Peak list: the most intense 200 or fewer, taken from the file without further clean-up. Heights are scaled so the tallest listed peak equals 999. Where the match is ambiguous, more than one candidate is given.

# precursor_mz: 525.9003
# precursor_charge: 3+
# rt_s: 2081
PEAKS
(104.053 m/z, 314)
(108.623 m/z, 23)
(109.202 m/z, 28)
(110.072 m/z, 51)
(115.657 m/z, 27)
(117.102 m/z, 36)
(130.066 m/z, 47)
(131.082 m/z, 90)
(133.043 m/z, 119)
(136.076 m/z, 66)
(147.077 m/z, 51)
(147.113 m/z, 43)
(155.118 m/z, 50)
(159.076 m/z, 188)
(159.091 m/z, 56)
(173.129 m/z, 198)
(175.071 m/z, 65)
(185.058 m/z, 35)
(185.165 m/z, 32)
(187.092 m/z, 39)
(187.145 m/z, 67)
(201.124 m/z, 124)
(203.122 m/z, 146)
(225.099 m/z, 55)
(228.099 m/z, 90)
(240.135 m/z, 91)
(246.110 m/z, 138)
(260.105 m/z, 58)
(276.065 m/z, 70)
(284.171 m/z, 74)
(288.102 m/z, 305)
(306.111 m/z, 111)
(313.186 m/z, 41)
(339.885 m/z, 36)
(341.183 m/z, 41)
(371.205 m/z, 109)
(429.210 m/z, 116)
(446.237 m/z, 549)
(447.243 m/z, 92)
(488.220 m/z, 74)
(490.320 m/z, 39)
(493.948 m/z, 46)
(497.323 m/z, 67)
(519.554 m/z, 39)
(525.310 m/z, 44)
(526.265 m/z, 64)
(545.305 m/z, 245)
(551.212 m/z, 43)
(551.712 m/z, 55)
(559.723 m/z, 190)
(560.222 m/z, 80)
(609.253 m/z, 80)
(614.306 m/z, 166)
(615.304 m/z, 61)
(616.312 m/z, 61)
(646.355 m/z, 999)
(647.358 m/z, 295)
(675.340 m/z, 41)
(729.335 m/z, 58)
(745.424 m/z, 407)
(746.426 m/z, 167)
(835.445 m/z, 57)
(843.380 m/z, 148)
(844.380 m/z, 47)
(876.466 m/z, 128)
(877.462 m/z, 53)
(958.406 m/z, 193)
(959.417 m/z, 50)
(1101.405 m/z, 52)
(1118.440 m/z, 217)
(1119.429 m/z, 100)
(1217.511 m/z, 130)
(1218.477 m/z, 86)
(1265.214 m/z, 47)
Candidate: TGSIVC(cam)DNDGWSHK, probability 99%
Modified residues: carbamidomethylation on C6; Chemical formula: C65H98N20O24S; Theoretical neutral mass: 1574.6784 Da; Precursor error: +0.5 ppm; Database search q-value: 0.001; Source protein: Complement factor H isoform X1 (CFH, A0A6P9ETT6); Taxon: Zalophus californianus
Peak labels: 110.072 is imm. H, 131.082 is a2, 133.043 is imm. C(cam), 147.113 is y1, 159.076 is b2, 159.091 is imm. W, 228.099 is b3-H2O, 246.110 is b3, 284.171 is y2, 341.183 is b4-H2O, 371.205 is y3, 488.220 is internal IVC(cam)D, 551.212 is y9-NH3(2+), 551.712 is y9-NH3(2+) M+1, 559.723 is y9(2+), 560.222 is y9(2+) M+1, 609.253 is y10(2+), 614.306 is y5, 615.304 is y5 M+1, 729.335 is y6, 843.380 is y7, 844.380 is y7 M+1, 958.406 is y8, 959.417 is y8 M+1, 1101.405 is y9-NH3, 1118.440 is y9, 1217.511 is y10

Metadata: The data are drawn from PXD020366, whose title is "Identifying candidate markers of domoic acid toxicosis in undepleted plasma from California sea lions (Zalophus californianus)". organism=Zalophus californianus. Recorded for this sample: material: plasma, undepleted. The peptides result from digestion with trypsin. MS instrument: Orbitrap Fusion Lumos.